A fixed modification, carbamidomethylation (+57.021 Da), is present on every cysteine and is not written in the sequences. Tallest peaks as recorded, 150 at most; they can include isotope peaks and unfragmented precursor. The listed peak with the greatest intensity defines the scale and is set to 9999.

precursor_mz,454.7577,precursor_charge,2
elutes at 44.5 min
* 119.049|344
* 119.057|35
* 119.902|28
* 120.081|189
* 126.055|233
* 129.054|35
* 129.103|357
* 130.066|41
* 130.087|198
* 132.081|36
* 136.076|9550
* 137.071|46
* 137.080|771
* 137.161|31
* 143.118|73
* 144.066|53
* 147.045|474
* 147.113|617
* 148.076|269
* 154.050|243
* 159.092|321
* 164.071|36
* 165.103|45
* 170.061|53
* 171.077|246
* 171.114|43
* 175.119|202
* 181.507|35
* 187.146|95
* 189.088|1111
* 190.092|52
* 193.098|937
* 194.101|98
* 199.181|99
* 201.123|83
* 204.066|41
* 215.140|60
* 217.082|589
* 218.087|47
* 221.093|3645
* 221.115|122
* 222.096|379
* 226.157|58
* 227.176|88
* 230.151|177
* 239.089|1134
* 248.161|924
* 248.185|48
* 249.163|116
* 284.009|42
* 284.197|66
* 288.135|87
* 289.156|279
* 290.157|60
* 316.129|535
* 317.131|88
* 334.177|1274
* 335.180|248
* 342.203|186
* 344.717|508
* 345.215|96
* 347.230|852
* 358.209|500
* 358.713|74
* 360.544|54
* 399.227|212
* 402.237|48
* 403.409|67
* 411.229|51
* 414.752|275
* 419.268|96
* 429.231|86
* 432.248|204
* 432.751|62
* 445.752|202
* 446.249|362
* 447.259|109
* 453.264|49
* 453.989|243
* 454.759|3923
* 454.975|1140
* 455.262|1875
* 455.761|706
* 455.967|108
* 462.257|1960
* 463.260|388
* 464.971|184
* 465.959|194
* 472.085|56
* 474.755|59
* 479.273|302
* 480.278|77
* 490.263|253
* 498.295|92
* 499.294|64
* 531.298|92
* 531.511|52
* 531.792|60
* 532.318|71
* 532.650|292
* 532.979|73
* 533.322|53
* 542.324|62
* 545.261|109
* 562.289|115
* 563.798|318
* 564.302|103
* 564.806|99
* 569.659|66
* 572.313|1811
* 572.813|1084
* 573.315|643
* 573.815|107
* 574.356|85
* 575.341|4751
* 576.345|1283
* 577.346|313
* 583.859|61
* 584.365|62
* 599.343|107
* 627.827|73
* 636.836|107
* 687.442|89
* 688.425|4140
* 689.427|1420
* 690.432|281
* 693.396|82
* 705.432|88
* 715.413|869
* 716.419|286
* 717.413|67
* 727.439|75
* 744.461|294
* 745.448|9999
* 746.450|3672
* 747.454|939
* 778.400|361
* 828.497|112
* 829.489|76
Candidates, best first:
#1 YGLLN[+0.9840]VTK (confidence 0.99)
Calculated mass: 907.5015 Da
Precursor mass error: -0.7 ppm
Explained intensity: 75%
Bond coverage: 7 of 7
Protein match: Rho GTPase-activating protein 12 (ARHGAP12, Q8IWW6)
Position in protein: 467-474
Protein's organism: Homo sapiens
Measured neutral mass: 907.501 Da
Order taken from the database: none
Identified fragments: y1-18 = 129.103, y1-17 = 130.087, imm(Y) = 136.076, imm(Y)+i = 137.080, int GL-28 = 143.118, y1 = 147.113, int GL = 171.114, a2 = 193.098, a2+i = 194.101, int LL-28 = 199.181, int VT = 201.123, b2 = 221.093, b2+i = 222.096, int LL = 227.176, y2-18 = 230.151, y2 = 248.161, y2+i = 249.163, int GLL = 284.197, b3 = 334.177, b3+i = 335.180, int LLN[+0.9840] = 342.203, y6^2 = 344.717, y6^2+i = 345.215, y3 = 347.230, int GLLN[+0.9840] = 399.227, a4 = 419.268, precursor-18^2 = 445.752, precursor-17^2 = 446.249, b4 = 447.259, precursor^2 = 454.759, precursor^2+i = 455.262, precursor^2+2i = 455.761, y4 = 462.257, y4+i = 463.260, b5-17 = 545.261, b5 = 562.289, y5 = 575.341, y5+i = 576.345, y5+2i = 577.346, y6 = 688.425, y6+i = 689.427, y6+2i = 690.432, y7-18 = 727.439, y7 = 745.448, y7+i = 746.450, y7+2i = 747.454

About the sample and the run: Material from Homo sapiens was analysed. Proteolysis was carried out with trypsin. Precursor fragmentation: HCD.